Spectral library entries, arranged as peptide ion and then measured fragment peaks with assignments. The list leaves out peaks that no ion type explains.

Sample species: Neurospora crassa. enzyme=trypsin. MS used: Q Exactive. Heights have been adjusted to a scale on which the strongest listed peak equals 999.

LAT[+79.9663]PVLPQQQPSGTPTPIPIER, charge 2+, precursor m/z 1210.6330
-----
101.0710 : 76 Q immonium
169.1340 : 262 internal PV-CO
175.1190 : 309 y1
185.1290 : 78 b2
197.1290 : 343 internal PV
198.1260 : 60 internal PQ-CO
226.1190 : 427 internal PQ
257.1260 : 110 internal QQ
268.1660 : 212 b3-H3PO4
304.1630 : 92 y2
310.2130 : 244 internal PVL
354.1780 : 275 internal PQQ
365.2180 : 64 b4-H3PO4
366.1430 : 362 b3
464.2880 : 548 b5-H3PO4
467.2640 : 57 internal LPQQ
482.2360 : 328 internal PQQQ
497.2760 : 65 y4-NH3
514.2990 : 691 y4
534.2710 : 382 a5
562.2660 : 197 b5
577.3720 : 999 b6-H3PO4
724.4380 : 242 y6
864.9490 : 55 y16-NH3 2+
873.4680 : 130 y16 2+
922.5380 : 354 y8
1080.6080 : 78 y10
1264.6940 : 737 y12
1375.7290 : 60 y13-NH3
1392.7550 : 100 y13
1520.8090 : 61 y14
1745.9240 : 486 y16
-----
Confidence: 0.99

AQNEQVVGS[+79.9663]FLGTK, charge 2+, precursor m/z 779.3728
-----
101.0720 : 377 Q immonium
102.0560 : 264 E immonium
120.0810 : 681 F immonium
129.1030 : 778 y1-H2O
130.0870 : 360 y1-NH3
147.1130 : 554 y1
183.0770 : 682 b2-NH3
200.1030 : 999 b2
297.1210 : 208 b3-NH3
305.1820 : 541 y3
314.1450 : 232 b3
372.1510 : 419 internal QNE
418.2670 : 245 y4
565.3390 : 190 y5
691.3780 : 964 y7-H3PO4
790.4490 : 678 y8-H3PO4
888.4320 : 235 y8
-----
Confidence: 0.99

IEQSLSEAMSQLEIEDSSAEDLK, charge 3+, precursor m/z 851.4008
-----
101.0720 : 627 Q immonium
102.0560 : 322 E immonium
104.0530 : 568 M immonium
129.1020 : 559 y1-H2O
130.0870 : 320 y1-NH3
147.1130 : 621 y1
173.1290 : 184 internal SL-CO
198.0880 : 253 internal QS-H2O
199.0720 : 161 internal SE-H2O
201.0890 : 194 internal EA
201.1240 : 315 internal SL
215.1390 : 830 a2
216.0980 : 879 internal QS
217.0820 : 160 internal SE
225.1230 : 191 b2-H2O
240.0980 : 202 internal EQ-H2O
243.1340 : 999 b2
245.0760 : 202 internal ED
258.1090 : 191 internal EQ
260.1970 : 719 y2
288.1190 : 417 internal SEA
316.1140 : 218 internal AED
329.1830 : 194 internal QSL
358.1620 : 159 internal IED
371.1920 : 300 b3
375.2260 : 386 y3
403.1480 : 159 internal SAED
440.2120 : 278 b4-H2O
441.2030 : 170 b4-NH3
458.2250 : 234 b4
504.2700 : 294 y4
553.2990 : 135 b5-H2O
571.3180 : 183 b5
575.3070 : 377 y5
662.3380 : 360 y6
749.3690 : 607 y7
840.4020 : 150 b8-H2O
858.4200 : 254 b8
864.3960 : 548 y8
975.4350 : 182 y9-H2O
993.4360 : 613 y9
1106.5270 : 493 y10
1217.5450 : 139 y11-H2O
1235.5590 : 234 y11
-----
Confidence: 0.99